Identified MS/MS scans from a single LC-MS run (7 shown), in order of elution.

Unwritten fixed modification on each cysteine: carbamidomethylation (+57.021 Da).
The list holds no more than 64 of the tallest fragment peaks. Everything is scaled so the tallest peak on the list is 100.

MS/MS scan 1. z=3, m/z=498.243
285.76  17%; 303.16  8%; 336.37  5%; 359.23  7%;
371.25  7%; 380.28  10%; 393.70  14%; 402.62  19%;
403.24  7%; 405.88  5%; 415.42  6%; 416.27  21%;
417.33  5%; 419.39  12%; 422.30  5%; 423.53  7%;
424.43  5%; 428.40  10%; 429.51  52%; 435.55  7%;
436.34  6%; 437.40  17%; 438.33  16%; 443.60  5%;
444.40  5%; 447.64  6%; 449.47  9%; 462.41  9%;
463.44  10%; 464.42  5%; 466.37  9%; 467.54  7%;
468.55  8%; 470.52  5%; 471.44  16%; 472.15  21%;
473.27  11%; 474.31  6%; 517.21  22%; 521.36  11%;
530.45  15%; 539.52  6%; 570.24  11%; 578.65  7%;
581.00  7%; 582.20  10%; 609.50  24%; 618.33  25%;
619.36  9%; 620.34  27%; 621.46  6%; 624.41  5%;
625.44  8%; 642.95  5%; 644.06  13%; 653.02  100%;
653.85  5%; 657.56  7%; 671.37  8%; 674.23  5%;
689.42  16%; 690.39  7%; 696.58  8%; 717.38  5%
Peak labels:
653.02 → y(13)^2
429.51 → y(9)^2
618.33 → b(6)-H2O
609.50 → y(12)^2
416.27 → y(4)
393.70 → y(8)^2
570.24 → y(6)
619.36 → b(6)-H2O 13C
462.41 → b(9)^2
696.58 → y(14)^2
417.33 → y(4) 13C
What it could be:
#1 TSSGFRAESPGPGSR (99%)
Calculated monoisotopic mass: 1491.7066 Da

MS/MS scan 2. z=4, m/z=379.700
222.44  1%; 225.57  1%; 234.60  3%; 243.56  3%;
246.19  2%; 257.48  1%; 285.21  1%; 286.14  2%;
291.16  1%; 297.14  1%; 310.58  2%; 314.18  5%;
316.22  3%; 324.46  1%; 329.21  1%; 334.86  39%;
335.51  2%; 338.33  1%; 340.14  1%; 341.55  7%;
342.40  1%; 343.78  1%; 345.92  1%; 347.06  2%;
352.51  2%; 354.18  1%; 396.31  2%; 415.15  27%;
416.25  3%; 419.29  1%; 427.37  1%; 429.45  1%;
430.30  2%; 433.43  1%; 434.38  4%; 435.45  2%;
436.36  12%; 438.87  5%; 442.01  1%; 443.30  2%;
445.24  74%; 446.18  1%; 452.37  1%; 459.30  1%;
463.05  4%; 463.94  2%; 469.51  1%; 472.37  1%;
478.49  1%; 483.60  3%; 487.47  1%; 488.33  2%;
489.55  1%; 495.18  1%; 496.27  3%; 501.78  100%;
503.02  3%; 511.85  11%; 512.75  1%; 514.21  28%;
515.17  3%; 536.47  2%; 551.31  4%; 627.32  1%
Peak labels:
501.78 → y(9)^2
445.24 → y(8)^2
334.86 → y(9)^3
514.21 → b(4)
415.15 → b(3)
436.36 → y(8)-H2O^2
551.31 → y(10)^2
496.27 → b(4)-H2O
515.17 → b(4) 13C
316.22 → y(6)^2
416.25 → b(3) 13C
286.14 → b(2)
443.30 → b(7)^2
What it could be:
#1 REEVLEEGAKEAR (99%)
Calculated monoisotopic mass: 1514.7689 Da

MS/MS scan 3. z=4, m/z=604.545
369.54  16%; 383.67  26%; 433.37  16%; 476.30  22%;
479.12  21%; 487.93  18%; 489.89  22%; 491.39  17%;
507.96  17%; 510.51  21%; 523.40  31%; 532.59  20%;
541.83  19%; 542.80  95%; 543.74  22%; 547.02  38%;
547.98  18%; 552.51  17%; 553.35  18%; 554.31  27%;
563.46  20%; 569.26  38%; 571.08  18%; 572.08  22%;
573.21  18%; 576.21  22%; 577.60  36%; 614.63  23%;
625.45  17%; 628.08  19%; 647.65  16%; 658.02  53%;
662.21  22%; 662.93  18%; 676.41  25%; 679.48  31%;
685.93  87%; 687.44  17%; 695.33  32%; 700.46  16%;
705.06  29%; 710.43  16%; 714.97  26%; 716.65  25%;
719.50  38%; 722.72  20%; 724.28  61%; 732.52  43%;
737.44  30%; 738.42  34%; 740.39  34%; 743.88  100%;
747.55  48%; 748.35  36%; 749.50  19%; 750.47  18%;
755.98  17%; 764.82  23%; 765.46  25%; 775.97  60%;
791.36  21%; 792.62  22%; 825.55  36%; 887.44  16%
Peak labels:
743.88 → y(19)^3
685.93 → b(12)^2
724.28 → b(19)^3
775.97 → y(13)^2
719.50 → y(12)^2
547.02 → b(10)^2
825.55 → y(14)^2
740.39 → y(6)
695.33 → b(6)
764.82 → b(14)^2
662.21 → y(11)^2
489.89 → b(9)^2
625.45 → y(5)
887.44 → y(7)
433.37 → b(8)^2
What it could be:
#1 SVDKQHAVINYDASM(+15.99)DEHLVK (99%)
Calculated monoisotopic mass: 2414.1536 Da

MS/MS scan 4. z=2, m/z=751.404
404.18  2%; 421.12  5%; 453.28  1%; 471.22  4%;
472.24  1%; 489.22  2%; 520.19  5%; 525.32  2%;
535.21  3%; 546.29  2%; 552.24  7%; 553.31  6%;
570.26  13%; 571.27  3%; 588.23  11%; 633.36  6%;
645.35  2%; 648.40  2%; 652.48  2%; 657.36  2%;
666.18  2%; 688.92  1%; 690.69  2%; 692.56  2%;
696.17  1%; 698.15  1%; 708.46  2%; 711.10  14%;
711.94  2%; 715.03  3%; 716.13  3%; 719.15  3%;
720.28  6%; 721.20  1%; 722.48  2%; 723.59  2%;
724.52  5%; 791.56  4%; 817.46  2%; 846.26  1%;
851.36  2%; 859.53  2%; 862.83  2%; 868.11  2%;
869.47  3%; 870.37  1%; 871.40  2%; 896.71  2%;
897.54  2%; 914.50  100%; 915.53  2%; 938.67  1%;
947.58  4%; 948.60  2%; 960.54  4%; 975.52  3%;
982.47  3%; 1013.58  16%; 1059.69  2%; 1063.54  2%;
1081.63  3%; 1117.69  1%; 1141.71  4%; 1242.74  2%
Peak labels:
914.50 → y(8)
1013.58 → y(9)
570.26 → b(6)-H2O
588.23 → b(6)
633.36 → y(5)
520.19 → y(4)
421.12 → y(3)
1141.71 → y(10)
471.22 → b(5)-H2O
869.47 → b(9)
982.47 → b(10)
1081.63 → b(11)
489.22 → b(5)
915.53 → y(8) 13C
870.37 → b(9) 13C
What it could be:
#1 TSATQVPALLVNCK (99%)
Calculated monoisotopic mass: 1500.7970 Da

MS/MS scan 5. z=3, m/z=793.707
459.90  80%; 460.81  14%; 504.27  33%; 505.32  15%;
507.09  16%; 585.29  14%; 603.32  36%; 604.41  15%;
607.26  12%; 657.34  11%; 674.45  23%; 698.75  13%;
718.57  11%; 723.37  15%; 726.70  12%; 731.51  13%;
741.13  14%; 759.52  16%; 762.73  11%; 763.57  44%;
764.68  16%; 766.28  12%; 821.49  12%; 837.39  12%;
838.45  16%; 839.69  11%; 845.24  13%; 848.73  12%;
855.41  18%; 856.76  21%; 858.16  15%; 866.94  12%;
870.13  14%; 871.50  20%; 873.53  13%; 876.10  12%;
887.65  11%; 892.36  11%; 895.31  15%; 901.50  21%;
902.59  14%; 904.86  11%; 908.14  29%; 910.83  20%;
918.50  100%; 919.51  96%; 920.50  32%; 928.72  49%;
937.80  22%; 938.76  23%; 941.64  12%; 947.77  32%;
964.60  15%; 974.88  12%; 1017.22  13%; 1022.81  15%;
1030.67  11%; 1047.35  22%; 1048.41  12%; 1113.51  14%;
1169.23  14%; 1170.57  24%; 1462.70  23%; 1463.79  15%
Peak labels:
918.50 → y(8)
459.90 → y(8)^2
603.32 → y(5)
504.27 → y(4)
674.45 → y(6)
938.76 → b(16)^2
901.50 → y(8)-NH3
855.41 → b(7)
604.41 → y(5) 13C
505.32 → y(4) 13C
902.59 → y(8)-NH3 13C
585.29 → b(10)^2 or y(5)-H2O
731.51 → b(12)^2
698.75 → y(12)^2
821.49 → y(7)
837.39 → b(7)-H2O
657.34 → y(6)-NH3 or a(5)
What it could be:
#1 YFTICGLQEGYEPFAVNTNR (90%)
Calculated monoisotopic mass: 2378.1001 Da

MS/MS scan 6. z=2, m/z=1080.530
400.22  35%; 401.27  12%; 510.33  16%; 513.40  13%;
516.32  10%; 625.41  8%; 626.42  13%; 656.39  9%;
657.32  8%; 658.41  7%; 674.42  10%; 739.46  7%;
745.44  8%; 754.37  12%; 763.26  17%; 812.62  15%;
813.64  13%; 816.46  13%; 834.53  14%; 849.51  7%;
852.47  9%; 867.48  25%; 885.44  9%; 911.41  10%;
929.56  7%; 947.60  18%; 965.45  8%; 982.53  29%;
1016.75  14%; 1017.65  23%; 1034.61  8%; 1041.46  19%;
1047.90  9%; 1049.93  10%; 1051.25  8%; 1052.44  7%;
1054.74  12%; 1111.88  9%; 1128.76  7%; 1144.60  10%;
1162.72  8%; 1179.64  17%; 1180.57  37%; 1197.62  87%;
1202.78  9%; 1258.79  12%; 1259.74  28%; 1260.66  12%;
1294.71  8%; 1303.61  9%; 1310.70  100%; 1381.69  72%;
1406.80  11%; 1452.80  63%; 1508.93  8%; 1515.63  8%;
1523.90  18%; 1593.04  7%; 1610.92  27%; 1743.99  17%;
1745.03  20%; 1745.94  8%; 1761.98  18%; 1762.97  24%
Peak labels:
400.22 → y(4)
1762.97 → y(18)-NH3 13C
1745.03 → b(17)-NH3 13C
1761.98 → y(18)-NH3
1743.99 → b(17)-NH3
812.62 → y(8)
1016.75 → y(10)
513.40 → y(5)
626.42 → y(6)
401.27 → y(4) 13C
1258.79 → y(13)
1144.60 → b(11)
885.44 → b(8)-NH3
What it could be:
#1 SFM(+15.99)SANTFGNAGFSVLLPGAR (90%)
Calculated monoisotopic mass: 2159.0470 Da

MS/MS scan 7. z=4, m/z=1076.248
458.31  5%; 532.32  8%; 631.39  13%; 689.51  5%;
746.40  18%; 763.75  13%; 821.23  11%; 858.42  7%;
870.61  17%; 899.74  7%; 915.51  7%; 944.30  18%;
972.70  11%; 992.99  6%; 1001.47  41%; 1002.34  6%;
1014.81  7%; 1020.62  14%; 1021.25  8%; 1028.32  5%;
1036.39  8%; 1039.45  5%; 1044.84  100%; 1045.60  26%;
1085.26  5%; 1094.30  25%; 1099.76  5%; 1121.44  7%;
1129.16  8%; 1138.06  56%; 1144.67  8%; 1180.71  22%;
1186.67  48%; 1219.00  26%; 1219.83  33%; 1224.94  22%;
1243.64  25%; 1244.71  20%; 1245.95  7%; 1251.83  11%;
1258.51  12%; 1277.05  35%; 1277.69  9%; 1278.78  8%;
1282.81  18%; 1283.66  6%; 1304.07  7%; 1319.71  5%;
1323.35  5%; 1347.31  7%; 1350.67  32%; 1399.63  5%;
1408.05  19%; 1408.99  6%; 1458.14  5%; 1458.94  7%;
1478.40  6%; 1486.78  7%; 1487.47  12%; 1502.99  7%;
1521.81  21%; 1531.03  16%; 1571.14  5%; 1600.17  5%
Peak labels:
1044.84 → y(18)^2
1138.06 → y(20)^2
1186.67 → y(32)^3
1001.47 → y(17)^2
1277.05 → y(22)^2
1094.30 → y(19)^2
1243.64 → b(12)
1224.94 → y(33)^3
1244.71 → b(12) 13C
1408.05 → y(24)^2
746.40 → b(7)
944.30 → y(16)^2
870.61 → y(15)^2
1020.62 → y(27)^3
763.75 → y(13)^2
631.39 → b(6)
821.23 → y(14)^2
972.70 → b(9) or y(25)^3
532.32 → b(5)
1144.67 → b(11)
1486.78 → y(26)^2
915.51 → y(8)
1502.99 → b(28)^2
458.31 → y(8)^2
1085.26 → y(19)-H2O^2
689.51 → y(6)
1458.14 → y(25)^2
What it could be:
#1 FVEGVVDPEDGVSGTDFDYSVSNFVDNLYGYPEGKDTLR (99%)
Calculated monoisotopic mass: 4300.9601 Da

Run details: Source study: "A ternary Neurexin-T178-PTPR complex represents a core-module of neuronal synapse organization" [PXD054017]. The study covers Mus musculus and Rattus norvegicus. Experimental condition: material: brain membrane fraction; treatment: affinity purification with anti-GBRG2; method: Orbitrap Elite, CID top10. For digestion, trypsin was used. Low-resolution MS/MS; allow 0.5 m/z on fragment masses.